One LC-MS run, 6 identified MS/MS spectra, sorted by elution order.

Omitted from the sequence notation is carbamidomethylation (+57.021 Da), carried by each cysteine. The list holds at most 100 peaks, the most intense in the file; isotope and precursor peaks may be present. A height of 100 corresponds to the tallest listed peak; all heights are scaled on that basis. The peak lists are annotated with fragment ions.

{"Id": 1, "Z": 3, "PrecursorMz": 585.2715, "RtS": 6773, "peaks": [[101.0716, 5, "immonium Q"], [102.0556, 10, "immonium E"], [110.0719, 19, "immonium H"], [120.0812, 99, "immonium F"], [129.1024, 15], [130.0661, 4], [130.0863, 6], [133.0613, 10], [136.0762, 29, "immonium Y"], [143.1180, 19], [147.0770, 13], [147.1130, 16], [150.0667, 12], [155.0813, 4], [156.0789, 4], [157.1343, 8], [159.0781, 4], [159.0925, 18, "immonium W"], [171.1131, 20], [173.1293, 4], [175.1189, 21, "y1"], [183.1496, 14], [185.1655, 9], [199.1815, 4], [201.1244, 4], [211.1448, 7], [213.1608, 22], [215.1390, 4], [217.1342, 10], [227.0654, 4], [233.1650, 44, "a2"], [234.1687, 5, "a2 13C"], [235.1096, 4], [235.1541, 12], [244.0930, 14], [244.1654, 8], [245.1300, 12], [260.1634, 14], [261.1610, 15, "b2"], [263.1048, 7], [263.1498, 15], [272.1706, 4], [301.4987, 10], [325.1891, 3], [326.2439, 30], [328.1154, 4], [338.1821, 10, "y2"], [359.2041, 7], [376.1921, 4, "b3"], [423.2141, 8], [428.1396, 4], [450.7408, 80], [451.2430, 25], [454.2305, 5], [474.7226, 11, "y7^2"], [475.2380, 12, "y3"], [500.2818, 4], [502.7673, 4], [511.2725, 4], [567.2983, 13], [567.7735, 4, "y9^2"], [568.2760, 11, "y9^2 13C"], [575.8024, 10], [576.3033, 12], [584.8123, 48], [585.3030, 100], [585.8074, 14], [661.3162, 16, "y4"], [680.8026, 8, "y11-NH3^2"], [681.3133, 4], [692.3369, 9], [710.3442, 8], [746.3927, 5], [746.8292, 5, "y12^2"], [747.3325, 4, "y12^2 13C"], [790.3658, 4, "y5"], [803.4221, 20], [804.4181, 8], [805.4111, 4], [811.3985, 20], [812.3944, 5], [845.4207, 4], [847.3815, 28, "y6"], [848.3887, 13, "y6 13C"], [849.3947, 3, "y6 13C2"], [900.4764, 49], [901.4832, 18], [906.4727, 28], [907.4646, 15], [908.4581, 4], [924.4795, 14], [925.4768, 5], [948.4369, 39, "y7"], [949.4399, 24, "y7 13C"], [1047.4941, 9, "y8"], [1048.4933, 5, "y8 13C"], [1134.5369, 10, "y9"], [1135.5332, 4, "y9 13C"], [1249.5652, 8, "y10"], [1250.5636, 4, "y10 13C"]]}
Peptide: LFDQDSVTGEWHYR with an M+1 precursor
Certainty: 99%
Could also be: nothing close
PTMs: none
Calculated mass: 1751.7903 Da
Organism: Gallus gallus
Observed mass: 1752.793 Da (M+1 peak)

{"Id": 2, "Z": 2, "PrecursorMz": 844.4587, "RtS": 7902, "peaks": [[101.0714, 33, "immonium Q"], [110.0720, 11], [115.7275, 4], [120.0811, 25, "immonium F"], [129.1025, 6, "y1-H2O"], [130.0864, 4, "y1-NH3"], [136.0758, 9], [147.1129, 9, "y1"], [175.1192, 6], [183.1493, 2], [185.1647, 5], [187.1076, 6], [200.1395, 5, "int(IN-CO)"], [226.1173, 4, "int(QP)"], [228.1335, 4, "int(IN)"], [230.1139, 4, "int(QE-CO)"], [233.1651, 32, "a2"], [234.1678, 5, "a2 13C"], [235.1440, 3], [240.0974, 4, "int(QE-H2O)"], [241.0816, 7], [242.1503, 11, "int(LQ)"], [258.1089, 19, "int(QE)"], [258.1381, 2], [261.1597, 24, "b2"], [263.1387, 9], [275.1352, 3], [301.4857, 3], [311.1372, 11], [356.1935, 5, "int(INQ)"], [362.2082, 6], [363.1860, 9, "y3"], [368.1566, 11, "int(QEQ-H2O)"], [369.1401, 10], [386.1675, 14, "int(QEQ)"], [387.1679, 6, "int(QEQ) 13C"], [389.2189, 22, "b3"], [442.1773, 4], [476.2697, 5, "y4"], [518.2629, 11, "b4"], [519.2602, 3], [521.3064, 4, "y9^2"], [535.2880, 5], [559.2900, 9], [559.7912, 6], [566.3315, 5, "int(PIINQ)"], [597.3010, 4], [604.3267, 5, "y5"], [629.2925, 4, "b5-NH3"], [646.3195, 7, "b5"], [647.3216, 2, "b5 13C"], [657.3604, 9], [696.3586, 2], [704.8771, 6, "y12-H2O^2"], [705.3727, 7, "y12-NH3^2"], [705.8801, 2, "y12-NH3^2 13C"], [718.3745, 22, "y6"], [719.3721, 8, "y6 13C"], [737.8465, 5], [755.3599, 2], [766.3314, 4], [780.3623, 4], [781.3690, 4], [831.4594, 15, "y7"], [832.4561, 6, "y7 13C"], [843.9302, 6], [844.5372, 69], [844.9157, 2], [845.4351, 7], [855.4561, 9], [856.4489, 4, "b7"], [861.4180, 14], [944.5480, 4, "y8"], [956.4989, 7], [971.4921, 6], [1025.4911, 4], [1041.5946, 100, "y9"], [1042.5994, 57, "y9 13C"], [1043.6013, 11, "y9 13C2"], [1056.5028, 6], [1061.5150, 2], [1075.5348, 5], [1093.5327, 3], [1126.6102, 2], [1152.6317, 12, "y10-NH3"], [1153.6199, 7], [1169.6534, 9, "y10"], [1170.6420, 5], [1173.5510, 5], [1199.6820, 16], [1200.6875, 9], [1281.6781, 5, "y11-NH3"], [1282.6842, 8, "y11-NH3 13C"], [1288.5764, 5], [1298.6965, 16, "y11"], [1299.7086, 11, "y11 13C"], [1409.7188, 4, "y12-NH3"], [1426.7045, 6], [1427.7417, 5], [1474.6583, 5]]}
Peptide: FLQEQPIINQLSEK with an M+1 precursor
Certainty: 99%
Could also be: nothing close
PTMs: none
Calculated mass: 1685.8988 Da
Organism: Gallus gallus
Observed mass: 1686.903 Da (M+1 peak)

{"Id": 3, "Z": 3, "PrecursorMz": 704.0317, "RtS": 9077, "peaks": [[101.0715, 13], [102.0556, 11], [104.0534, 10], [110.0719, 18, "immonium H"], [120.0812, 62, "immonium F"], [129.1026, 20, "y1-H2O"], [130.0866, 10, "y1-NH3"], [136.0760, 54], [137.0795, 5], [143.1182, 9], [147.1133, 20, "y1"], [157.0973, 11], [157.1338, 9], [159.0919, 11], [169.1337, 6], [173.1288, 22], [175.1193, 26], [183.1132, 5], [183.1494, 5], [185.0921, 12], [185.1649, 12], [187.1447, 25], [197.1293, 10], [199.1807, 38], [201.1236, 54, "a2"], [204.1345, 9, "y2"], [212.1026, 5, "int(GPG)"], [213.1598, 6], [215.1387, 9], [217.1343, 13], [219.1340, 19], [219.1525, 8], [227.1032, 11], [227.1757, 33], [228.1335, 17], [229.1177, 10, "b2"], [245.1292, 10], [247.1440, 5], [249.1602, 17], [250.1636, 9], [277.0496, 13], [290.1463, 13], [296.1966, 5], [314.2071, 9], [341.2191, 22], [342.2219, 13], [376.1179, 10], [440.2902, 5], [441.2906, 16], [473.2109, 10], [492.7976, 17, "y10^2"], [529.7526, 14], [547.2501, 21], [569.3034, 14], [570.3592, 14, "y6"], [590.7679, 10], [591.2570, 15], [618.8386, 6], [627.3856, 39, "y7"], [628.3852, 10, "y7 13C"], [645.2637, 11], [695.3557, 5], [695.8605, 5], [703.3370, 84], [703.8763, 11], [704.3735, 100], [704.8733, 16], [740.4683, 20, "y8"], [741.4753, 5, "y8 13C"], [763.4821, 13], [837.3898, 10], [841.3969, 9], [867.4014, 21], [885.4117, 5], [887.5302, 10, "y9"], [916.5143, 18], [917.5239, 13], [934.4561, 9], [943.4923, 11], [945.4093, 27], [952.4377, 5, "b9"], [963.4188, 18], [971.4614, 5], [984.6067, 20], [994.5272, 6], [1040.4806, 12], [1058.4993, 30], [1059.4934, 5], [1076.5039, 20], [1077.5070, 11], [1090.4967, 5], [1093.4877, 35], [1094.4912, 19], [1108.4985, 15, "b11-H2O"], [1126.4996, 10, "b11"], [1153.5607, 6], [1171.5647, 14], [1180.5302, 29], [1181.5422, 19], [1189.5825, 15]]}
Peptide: DLPSHN[Deamidated]SLSSSPFLGPGLVGK
Certainty: 90%
Could also be: nothing close
PTMs: deamidation on N6
Calculated mass: 2109.0742 Da
Observed mass: 2109.073 Da

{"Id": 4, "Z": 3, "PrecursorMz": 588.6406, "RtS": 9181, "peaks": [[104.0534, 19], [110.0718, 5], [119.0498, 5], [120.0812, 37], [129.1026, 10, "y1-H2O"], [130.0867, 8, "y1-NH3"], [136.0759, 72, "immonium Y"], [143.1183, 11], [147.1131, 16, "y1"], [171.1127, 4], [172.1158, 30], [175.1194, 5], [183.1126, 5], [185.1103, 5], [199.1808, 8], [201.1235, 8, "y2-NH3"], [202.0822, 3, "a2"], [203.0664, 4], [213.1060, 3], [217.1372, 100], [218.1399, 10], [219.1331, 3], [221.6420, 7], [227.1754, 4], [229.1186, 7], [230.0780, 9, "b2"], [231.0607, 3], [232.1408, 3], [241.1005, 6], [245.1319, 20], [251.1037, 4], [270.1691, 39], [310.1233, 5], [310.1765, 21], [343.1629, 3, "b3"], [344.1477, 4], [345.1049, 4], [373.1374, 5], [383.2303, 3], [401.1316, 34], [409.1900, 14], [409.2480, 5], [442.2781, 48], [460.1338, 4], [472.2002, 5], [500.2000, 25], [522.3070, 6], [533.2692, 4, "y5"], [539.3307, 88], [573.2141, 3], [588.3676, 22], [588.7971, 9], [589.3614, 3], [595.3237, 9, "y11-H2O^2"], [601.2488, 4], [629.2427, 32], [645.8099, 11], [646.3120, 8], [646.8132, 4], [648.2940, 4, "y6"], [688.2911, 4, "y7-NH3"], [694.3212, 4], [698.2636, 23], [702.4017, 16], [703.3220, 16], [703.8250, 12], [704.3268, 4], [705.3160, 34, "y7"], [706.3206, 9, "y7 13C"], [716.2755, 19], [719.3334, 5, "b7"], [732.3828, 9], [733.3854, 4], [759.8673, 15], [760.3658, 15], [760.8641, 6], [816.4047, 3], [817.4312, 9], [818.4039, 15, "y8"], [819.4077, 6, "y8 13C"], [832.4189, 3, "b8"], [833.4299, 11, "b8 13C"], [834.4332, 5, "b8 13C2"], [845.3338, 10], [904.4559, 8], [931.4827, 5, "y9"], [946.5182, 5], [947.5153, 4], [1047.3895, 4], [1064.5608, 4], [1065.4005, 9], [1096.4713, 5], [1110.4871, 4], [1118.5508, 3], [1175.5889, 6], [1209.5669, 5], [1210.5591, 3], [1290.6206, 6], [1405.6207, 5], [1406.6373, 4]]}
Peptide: NDLGVGYLLIGDNSNAK with an M+1 precursor
Certainty: 99%
Could also be: nothing close
PTMs: none
Calculated mass: 1761.8897 Da
Organism: Gallus gallus
Observed mass: 1762.900 Da (M+1 peak)

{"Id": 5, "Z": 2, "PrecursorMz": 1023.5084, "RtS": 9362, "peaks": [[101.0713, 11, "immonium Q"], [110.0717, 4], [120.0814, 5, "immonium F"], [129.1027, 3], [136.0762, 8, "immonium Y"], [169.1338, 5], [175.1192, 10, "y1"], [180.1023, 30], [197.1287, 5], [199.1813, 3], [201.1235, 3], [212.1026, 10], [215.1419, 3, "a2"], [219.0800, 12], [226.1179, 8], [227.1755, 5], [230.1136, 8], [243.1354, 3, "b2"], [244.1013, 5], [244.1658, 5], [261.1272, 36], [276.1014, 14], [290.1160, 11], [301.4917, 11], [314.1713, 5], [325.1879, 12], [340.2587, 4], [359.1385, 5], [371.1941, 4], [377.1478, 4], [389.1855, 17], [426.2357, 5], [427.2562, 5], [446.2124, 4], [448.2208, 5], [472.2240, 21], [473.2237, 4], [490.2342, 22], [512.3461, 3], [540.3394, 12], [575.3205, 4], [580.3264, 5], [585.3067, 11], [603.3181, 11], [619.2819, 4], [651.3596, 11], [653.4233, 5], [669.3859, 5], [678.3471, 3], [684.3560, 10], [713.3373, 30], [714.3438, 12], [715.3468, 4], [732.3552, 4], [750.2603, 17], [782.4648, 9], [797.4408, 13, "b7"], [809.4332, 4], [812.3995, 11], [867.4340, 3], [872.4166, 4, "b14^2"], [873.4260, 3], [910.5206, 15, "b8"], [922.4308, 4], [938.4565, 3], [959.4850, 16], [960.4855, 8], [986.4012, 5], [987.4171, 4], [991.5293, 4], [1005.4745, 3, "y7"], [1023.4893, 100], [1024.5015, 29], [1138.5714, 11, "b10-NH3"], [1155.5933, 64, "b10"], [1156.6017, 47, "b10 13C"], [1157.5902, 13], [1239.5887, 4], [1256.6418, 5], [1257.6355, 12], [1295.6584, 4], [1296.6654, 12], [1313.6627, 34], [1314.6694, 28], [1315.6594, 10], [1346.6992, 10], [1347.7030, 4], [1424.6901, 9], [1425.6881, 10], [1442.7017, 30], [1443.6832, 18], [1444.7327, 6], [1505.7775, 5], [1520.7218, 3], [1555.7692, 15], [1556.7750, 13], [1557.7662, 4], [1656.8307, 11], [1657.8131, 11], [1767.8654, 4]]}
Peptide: LEPEVTKLMNFMYFQR
Certainty: 95%
Could also be: nothing close
PTMs: none
Calculated mass: 2045.0114 Da
Observed mass: 2045.002 Da
Termini: one end was not made by the enzyme

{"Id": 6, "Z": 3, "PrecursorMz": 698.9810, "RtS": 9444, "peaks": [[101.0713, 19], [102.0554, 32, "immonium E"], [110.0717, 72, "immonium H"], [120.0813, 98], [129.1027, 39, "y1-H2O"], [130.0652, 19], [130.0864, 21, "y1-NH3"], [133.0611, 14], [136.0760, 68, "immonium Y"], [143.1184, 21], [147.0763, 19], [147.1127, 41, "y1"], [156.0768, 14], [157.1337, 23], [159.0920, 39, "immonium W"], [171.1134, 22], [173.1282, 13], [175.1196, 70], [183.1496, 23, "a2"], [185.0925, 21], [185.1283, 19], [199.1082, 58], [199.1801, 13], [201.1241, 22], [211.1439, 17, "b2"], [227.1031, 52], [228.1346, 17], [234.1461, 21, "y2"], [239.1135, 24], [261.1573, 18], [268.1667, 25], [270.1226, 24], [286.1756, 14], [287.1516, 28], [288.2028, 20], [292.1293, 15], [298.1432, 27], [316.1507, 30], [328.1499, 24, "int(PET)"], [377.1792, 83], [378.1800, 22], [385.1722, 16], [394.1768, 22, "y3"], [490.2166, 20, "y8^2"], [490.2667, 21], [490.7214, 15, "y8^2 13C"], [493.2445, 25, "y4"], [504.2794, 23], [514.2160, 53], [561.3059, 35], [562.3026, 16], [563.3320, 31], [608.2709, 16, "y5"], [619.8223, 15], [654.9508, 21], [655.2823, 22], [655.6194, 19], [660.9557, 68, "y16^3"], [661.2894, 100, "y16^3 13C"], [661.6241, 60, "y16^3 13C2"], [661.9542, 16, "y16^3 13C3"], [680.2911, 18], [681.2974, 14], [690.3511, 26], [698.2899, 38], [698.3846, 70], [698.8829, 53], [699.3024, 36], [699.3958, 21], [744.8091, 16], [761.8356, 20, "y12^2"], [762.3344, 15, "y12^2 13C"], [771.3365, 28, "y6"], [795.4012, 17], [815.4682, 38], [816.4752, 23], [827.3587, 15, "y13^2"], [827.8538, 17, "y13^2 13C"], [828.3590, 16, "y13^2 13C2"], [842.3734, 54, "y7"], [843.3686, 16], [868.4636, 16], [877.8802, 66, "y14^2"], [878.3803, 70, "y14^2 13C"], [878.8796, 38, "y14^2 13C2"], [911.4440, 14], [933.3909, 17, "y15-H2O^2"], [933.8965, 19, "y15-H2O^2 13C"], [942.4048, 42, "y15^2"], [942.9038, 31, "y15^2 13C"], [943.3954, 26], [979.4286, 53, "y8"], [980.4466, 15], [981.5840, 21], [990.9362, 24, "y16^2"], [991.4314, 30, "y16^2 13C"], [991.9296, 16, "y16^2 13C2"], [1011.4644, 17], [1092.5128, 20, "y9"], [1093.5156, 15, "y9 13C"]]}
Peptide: IPETMDEWLHAYDVCSK with an M+1 precursor
Certainty: 99%
Could also be: nothing close
PTMs: only the fixed ones
Calculated mass: 2092.9234 Da
Organism: Gallus gallus
Observed mass: 2093.921 Da (M+1 peak)

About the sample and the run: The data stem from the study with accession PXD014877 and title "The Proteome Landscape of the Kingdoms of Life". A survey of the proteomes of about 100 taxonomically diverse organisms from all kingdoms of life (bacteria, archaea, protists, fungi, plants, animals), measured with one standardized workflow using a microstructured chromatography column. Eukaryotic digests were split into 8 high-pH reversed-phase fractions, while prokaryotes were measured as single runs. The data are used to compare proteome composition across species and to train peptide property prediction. The sample: organism: Gallus gallus; fraction: high-pH fraction 7. Proteins were cut into peptides with trypsin. Recorded with HCD fragmentation (instrument: Q Exactive).